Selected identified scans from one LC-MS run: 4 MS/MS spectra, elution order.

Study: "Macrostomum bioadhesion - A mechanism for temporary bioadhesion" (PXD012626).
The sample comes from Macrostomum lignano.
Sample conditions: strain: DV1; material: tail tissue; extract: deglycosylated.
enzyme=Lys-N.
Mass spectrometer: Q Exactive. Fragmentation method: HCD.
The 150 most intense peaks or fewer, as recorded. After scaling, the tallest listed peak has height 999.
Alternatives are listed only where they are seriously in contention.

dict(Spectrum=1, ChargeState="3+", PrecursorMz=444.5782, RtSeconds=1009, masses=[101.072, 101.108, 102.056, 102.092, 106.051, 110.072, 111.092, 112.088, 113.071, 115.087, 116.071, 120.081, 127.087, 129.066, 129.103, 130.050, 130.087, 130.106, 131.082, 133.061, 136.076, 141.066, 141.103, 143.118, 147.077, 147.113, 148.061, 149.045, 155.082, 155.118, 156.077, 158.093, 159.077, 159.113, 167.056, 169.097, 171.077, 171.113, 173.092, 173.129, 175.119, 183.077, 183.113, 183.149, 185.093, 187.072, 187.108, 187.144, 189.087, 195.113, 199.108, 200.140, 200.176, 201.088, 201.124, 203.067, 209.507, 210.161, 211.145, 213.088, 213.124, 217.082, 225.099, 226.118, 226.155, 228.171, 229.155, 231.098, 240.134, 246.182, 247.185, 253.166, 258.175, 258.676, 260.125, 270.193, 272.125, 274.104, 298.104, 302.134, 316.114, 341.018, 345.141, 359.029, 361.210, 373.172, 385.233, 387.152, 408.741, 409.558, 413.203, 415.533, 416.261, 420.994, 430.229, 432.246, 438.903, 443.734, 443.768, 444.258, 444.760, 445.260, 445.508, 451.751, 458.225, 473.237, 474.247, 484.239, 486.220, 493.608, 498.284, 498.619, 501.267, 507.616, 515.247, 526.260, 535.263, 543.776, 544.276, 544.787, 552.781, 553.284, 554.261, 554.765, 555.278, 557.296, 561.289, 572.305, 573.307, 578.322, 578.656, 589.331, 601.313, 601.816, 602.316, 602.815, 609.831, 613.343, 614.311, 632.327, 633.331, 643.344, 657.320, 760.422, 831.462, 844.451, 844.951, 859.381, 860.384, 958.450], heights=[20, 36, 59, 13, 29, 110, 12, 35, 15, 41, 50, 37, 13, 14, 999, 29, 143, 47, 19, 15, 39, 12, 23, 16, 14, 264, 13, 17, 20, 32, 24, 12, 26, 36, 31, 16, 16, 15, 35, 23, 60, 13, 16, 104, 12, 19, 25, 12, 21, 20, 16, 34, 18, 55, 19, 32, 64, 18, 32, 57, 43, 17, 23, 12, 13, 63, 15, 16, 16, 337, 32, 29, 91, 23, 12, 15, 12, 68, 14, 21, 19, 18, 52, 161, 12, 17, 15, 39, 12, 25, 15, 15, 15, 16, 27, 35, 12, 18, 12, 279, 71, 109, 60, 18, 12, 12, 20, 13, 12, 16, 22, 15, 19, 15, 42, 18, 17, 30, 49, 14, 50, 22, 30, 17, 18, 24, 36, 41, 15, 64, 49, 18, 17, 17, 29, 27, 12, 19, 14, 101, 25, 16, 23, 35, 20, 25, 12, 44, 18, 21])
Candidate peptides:
1) KVSDAAKAEADVK (confidence 99%)
Peak assignments:
y1-H2O 129.103
y2 246.182
y1 147.113
y1-NH3 130.087
y6 632.327
SDA internal 274.104
b2 228.171
imm. E 102.056
SDAA internal 345.141
y11²⁺ 552.781
y1-H2O isotope 130.106
b6 572.305
AEAD internal 387.152
a1 101.108
y5 561.289
y4 432.246
y7 760.422
b2-NH3 211.145
y2 isotope 247.185
b11²⁺ 543.776
y12²⁺ 602.316
y12²⁺ isotope 602.815
b4 430.229
y6 isotope 633.331
y11²⁺ isotope 553.284
VSD internal 302.134
y8 831.462
b5 501.267
EAD internal 316.114
y9²⁺ 451.751
a2 200.176
b2-H2O 210.161
b6-NH3 555.278
b11-NH3²⁺ 535.263
VSDA internal 373.172
b4-NH3 413.203
y2-NH3 229.155
b6 isotope 573.307
y6-H2O 614.311
EAD-H2O internal 298.104
b5-NH3 484.239
precursor-NH3³⁺ 438.903
y3 361.210
AEA internal 272.125

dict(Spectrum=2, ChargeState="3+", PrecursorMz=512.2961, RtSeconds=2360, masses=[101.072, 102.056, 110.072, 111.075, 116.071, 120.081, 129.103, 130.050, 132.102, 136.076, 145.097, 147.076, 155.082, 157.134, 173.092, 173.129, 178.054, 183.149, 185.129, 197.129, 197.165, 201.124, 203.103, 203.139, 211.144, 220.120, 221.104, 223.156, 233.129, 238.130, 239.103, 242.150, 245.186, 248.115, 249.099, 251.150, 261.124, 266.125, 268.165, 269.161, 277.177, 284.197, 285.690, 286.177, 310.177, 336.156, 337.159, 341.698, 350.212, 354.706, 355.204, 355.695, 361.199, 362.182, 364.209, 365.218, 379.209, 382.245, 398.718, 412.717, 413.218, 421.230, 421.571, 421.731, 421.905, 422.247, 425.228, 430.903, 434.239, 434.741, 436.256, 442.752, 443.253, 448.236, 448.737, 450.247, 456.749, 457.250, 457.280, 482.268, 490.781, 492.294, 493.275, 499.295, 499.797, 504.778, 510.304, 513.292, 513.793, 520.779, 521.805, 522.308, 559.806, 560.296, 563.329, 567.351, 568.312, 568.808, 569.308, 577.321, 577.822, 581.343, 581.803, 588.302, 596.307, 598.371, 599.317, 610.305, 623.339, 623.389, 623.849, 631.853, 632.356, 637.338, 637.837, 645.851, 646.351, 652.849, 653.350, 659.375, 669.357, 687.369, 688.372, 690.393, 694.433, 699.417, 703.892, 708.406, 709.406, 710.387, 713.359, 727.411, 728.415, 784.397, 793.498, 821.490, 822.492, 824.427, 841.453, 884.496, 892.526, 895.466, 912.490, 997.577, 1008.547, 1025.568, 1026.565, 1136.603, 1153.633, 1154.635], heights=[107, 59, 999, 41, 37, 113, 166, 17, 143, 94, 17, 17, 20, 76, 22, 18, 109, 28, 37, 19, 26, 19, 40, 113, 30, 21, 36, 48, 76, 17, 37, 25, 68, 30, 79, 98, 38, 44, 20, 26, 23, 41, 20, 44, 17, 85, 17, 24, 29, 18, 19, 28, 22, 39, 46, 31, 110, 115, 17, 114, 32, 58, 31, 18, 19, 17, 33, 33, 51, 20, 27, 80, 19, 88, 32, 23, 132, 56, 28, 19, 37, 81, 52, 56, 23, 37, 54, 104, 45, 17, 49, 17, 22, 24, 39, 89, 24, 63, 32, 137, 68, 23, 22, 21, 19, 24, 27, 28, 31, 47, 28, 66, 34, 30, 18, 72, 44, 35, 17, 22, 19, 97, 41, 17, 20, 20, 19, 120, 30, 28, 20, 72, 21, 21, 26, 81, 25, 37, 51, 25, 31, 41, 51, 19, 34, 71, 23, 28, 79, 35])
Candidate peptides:
1) KLREAENALQHLL (confidence 99%)
Peak assignments:
imm. H 110.072
y1 132.102
b10²⁺ 577.321
b8²⁺ 456.749
y3 382.245
b7-NH3²⁺ 412.717
LQH internal 379.209
imm. Q 101.072
HL internal 251.150
b8-NH3²⁺ 448.236
y4-H2O 492.294
b10 1153.633
AL-CO internal 157.134
b11²⁺ 645.851
b6 727.411
b9 1025.568
y2 245.186
b10²⁺ isotope 577.822
b10-NH3²⁺ 568.808
imm. E 102.056
b7²⁺ 421.230
b8²⁺ isotope 457.250
y4 510.304
y4-NH3 493.275
b7 841.453
b8 912.490
HL-CO internal 223.156
y5 623.389
b6²⁺ 364.209
QH internal 266.125
b11²⁺ isotope 646.351
b8-NH3 895.466
imm. H isotope 111.075
AL internal 185.129
b7-NH3 824.427
y9²⁺ 504.778
b10 isotope 1154.635
y9 1008.547
b7-NH3²⁺ isotope 413.218
b8-NH3²⁺ isotope 448.737
b10-NH3²⁺ isotope 569.308
b11-NH3²⁺ 637.338
b6-NH3²⁺ 355.695
b6-NH3 710.387
b10-NH3 1136.603
a8 884.496
LQ internal 242.150
y10-H2O²⁺ 560.296
b10-H2O²⁺ 568.312
b5 598.371
b9 isotope 1026.565
b5-NH3 581.343
ALQH internal 450.247
b6 isotope 728.415
a6 699.417
b6-H2O²⁺ 355.204
a9 997.577
y12²⁺ 703.892
b11-NH3²⁺ isotope 637.837
b7²⁺ isotope 421.731
QH-CO internal 238.130
Probable co-eluting peptide: KQSLPPGLAI (2+), giving y2 203.139, b4 457.280, y6 567.351, b7 708.406, b8 821.490, b9 892.526

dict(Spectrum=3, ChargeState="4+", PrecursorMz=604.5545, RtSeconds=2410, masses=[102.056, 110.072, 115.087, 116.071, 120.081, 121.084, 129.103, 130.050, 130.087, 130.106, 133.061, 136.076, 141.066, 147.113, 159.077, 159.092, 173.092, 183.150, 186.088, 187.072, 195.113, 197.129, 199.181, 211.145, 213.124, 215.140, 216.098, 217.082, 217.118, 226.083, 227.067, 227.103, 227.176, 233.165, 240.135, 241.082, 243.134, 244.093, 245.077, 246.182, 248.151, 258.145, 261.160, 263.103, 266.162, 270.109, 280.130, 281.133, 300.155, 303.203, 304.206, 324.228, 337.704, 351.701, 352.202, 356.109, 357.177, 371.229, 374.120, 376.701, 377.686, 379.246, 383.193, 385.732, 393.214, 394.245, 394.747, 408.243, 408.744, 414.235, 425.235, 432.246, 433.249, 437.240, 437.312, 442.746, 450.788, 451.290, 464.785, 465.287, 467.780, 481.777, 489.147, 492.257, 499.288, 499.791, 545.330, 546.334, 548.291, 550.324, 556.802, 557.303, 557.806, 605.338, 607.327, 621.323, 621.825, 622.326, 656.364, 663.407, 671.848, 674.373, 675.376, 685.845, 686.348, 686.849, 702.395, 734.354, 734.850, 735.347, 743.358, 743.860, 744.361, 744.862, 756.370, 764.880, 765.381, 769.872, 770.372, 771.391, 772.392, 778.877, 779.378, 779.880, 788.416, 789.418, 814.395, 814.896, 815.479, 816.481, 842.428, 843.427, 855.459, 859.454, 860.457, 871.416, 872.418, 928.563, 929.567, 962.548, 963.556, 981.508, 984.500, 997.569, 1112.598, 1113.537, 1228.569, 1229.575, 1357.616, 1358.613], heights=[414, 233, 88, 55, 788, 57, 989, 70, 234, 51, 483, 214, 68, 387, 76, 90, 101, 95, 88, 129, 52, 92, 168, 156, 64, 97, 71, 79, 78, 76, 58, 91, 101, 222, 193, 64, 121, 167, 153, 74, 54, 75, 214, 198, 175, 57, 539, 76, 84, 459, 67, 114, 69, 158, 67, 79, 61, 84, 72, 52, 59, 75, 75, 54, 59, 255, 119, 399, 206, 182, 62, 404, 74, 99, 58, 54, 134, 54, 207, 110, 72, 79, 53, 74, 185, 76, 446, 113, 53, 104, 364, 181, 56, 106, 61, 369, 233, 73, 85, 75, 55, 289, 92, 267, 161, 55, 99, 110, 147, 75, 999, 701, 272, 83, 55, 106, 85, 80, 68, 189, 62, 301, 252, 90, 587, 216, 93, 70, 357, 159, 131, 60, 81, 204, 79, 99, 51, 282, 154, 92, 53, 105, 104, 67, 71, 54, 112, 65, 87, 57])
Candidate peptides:
1) KELEDRLLDEEDAANELEGVK (confidence 99%)
Peak assignments:
b12²⁺ 743.358
y1-H2O 129.103
b12²⁺ isotope 743.860
y7 788.416
y3 303.203
y5 545.330
imm. E 102.056
y4 432.246
y1 147.113
b10²⁺ 621.323
b9²⁺ 556.802
b13²⁺ 778.877
y6 674.373
b12²⁺ 2nd isotope 744.361
b11²⁺ 685.845
b13²⁺ isotope 779.378
y1-NH3 130.087
b10²⁺ isotope 621.825
y7 isotope 789.418
y8 859.454
b2-H2O 240.135
b8²⁺ 499.288
y4-H2O 414.235
b9²⁺ isotope 557.303
b11²⁺ isotope 686.348
b12-NH3²⁺ 734.850
y8-NH3 842.428
y5 isotope 546.334
b12-H2O²⁺ 734.354
b15²⁺ 871.416
b14²⁺ 814.395
y6 isotope 675.376
b13²⁺ 2nd isotope 779.880
y6-H2O 656.364
LEG internal 300.155
b3 371.229
b12²⁺ 3rd isotope 744.862
b13-H2O²⁺ 769.872
DEE-H2O internal 356.109
y8 isotope 860.457
b8²⁺ isotope 499.791
b2 258.145
b12-NH3²⁺ isotope 735.347
y4 isotope 433.249
y2 246.182
b10²⁺ 2nd isotope 622.326
DEE internal 374.120
b9 1112.598
b14²⁺ isotope 814.896
b13-H2O²⁺ isotope 770.372
b8 997.569
y3 isotope 304.206
NEL internal 357.177
y8-NH3 isotope 843.427
b9²⁺ 2nd isotope 557.806
b11²⁺ 2nd isotope 686.849
b7²⁺ 442.746
DEED internal 489.147
b9-NH3²⁺ 548.291
y1-H2O isotope 130.106

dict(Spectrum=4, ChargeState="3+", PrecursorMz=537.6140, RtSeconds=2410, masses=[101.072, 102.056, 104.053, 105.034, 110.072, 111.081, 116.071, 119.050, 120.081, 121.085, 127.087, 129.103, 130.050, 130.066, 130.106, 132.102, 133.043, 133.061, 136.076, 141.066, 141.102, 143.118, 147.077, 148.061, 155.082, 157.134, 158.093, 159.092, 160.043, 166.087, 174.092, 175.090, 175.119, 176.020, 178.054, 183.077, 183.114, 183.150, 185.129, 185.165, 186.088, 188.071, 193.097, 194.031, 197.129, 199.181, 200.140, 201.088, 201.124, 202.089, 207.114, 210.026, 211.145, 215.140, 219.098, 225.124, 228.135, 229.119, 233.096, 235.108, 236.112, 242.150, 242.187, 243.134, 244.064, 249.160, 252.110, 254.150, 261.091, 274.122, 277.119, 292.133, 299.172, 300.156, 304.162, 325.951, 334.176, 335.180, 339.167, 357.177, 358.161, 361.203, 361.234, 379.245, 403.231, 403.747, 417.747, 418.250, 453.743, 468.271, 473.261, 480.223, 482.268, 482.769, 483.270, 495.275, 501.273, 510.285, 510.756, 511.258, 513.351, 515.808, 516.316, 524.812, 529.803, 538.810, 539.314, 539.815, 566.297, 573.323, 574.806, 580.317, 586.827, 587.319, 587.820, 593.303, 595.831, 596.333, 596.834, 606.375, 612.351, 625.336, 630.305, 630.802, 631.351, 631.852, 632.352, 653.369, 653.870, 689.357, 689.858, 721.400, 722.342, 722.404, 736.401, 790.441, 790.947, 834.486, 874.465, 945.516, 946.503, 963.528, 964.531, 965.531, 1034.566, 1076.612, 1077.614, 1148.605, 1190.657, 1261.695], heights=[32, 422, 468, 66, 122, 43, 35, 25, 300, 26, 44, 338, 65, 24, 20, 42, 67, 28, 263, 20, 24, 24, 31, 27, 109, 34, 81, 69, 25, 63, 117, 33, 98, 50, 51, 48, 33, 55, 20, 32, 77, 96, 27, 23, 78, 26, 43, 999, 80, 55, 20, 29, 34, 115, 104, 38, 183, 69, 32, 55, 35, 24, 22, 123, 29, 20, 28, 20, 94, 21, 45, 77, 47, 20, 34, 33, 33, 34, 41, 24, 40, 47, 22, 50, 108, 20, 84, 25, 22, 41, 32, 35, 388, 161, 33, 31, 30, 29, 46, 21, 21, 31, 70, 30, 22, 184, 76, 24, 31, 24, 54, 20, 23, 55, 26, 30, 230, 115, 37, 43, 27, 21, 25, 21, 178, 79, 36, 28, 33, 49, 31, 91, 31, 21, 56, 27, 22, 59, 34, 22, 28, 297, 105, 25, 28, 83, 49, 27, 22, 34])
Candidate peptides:
1) KIHNLDLEINAMEA (confidence 99%)
Peak assignments:
y2-H2O 201.088
imm. M 104.053
imm. E 102.056
b8²⁺ 482.268
b8 963.528
b10²⁺ 595.831
b11²⁺ 631.351
b8²⁺ isotope 482.769
imm. H 110.072
b10²⁺ isotope 596.333
b8 isotope 964.531
y2 219.098
b6 721.400
b7²⁺ 417.747
b9 1076.612
b11²⁺ isotope 631.852
b7 834.486
y2-H2O isotope 202.089
b10-NH3²⁺ 587.319
b3 379.245
b9 isotope 1077.614
b6²⁺ 361.203
INA internal 299.172
b5 606.375
EIN-H2O internal 339.167
DLE internal 358.161
b10²⁺ 2nd isotope 596.834
b11²⁺ 2nd isotope 632.352
HNLD internal 480.223
b11 1261.695
b8²⁺ 2nd isotope 483.270
b8-H2O²⁺ 473.261
b8-NH3 946.503
b10-NH3²⁺ isotope 587.820
b7²⁺ isotope 418.250
b8 2nd isotope 965.531
EIN internal 357.177
b10-H2O²⁺ 586.827
b9-H2O²⁺ 529.803
b8-H2O 945.516
b2 242.187
b10 1190.657
b3-H2O 361.234
b6 isotope 722.404